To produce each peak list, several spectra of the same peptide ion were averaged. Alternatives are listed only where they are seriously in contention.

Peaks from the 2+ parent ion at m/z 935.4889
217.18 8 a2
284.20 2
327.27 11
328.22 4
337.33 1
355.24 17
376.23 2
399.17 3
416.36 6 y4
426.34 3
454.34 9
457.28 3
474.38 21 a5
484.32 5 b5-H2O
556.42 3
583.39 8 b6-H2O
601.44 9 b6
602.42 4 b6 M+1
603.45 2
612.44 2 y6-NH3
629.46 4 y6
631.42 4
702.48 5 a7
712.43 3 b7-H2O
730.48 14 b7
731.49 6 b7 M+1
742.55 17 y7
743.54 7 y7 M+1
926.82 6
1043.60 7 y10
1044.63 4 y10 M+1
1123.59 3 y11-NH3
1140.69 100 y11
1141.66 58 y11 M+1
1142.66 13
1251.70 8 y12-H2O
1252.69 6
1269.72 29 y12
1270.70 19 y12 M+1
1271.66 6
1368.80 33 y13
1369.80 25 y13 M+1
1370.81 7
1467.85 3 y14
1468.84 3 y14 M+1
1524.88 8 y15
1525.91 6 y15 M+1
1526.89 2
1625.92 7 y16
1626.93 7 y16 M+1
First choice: FPTGVVEPGEDINVGAIR
Assignment confidence: confident, 99%
Elemental formula: C83H132N22O27
Matched intensity: 81%

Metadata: The biological source of the sample is Zea mays. Frag. method: HCD. The fragment scans are low resolution (about ±0.5 m/z).